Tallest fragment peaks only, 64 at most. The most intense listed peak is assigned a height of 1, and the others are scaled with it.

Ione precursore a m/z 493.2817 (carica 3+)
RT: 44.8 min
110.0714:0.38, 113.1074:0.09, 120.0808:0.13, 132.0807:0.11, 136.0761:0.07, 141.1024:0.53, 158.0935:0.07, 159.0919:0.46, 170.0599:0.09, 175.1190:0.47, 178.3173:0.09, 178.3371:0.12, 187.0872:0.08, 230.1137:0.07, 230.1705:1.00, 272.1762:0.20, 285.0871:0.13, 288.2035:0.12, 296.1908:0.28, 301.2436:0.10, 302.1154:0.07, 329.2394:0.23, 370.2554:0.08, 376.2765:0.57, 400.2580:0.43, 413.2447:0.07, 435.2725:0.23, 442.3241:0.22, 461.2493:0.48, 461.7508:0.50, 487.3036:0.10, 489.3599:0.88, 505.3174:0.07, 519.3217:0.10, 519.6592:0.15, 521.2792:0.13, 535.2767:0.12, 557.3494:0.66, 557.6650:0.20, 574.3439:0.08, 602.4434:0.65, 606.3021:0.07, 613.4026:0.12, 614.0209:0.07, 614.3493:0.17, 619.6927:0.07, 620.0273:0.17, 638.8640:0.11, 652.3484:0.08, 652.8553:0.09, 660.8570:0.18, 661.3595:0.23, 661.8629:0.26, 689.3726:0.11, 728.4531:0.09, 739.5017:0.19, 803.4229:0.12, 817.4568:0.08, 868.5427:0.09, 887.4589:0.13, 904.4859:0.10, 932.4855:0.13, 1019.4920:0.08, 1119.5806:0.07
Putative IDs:
1. [+229.1629]-VLDTNDRFLR (confidence 0.99)
Calculated monoisotopic mass: 1476.8252 Da | Precursor error: -1.3 ppm | Share of listed intensity explained: 36% | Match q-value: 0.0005 | Neutral mass: 1476.823 Da | Order not shown by the fragments: T4-D6
Assigned peaks: 175.1190 [y_1]; 288.2035 [y_2]; 435.2725 [y_3]; 296.1908 [y_4++]; 461.2493 [y_7++]; 329.2394 [b_1]; 442.3241 [b_2]; 557.3494 [b_3]; 158.0935 [y_1-NH3]; 574.3439 [y_4-NH3]; 689.3726 [y_5-NH3]; 803.4229 [y_6-NH3]; 1019.4920 [y_8-NH3]; 301.2436 [a_1]; 120.0808 [F immonium]; 230.1705 [tag ion]; 461.7508 [y_7++ isotope]

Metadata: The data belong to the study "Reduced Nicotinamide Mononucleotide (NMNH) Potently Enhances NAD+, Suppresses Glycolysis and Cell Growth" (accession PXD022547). Sample species: Homo sapiens. Recorded for this sample: material: cultured cells. Proteins were digested with trypsin. Recorded with HCD fragmentation (instrument: Orbitrap Fusion Lumos).